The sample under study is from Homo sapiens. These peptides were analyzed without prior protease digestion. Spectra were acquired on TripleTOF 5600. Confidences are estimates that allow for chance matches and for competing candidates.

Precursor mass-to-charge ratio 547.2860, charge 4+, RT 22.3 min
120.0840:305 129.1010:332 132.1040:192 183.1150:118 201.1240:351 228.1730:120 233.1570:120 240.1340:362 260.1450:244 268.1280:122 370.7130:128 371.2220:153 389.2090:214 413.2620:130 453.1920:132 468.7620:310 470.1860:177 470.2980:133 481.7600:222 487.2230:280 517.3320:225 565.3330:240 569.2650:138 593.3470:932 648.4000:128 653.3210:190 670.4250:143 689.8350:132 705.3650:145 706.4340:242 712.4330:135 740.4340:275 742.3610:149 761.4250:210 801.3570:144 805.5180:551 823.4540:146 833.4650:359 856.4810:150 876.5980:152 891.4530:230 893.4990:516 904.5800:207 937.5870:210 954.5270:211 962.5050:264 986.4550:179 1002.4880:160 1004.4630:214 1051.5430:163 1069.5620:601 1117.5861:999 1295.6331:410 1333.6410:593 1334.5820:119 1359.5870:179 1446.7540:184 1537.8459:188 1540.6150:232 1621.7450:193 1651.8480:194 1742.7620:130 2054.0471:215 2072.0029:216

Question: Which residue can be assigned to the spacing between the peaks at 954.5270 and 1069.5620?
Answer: The two peaks differ by 115.0350; this matches aspartate (D), residue mass 115.0269.

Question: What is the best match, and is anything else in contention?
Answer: DLKVHFLTDPENEMKEKL (high, 99%)

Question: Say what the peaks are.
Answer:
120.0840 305 Imm-F
129.1010 332 ?
132.1040 192 y1
183.1150 118 ?
201.1240 351 a2
228.1730 120 internal KV
233.1570 120 ?
240.1340 362 ?
260.1450 244 internal MK
268.1280 122 ?
370.7130 128 b6^2
371.2220 153 y3-H2O
389.2090 214 y6^2
413.2620 130 ?
453.1920 132 ?
468.7620 310 b8-H2O^2
470.1860 177 internal PENE
470.2980 133 ?
481.7600 222 ?
487.2230 280 ?
517.3320 225 y4
565.3330 240 ?
569.2650 138 ?
593.3470 932 b5
648.4000 128 y5
653.3210 190 y16^3
670.4250 143 ?
689.8350 132 ?
705.3650 145 b12^2
706.4340 242 ?
712.4330 135 ?
740.4340 275 b6
742.3610 149 ?
761.4250 210 ?
801.3570 144 ?
805.5180 551 ?
823.4540 146 ?
833.4650 359 ?
856.4810 150 ?
876.5980 152 ?
891.4530 230 y7
893.4990 516 ?
904.5800 207 ?
937.5870 210 ?
954.5270 211 b8
962.5050 264 ?
986.4550 179 ?
1002.4880 160 y8-H2O
1004.4630 214 ?
1051.5430 163 b9-H2O
1069.5620 601 b9
1117.5861 999 y9
1295.6331 410 b11
1333.6410 593 y11
1334.5820 119 ?
1359.5870 179 ?
1446.7540 184 y12
1537.8459 188 ?
1540.6150 232 ?
1621.7450 193 ?
1651.8480 194 b14-H2O
1742.7620 130 ?
2054.0471 215 y17-NH3
2072.0029 216 ?

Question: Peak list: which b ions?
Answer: b5, b6, b8, b9, b11 and b12.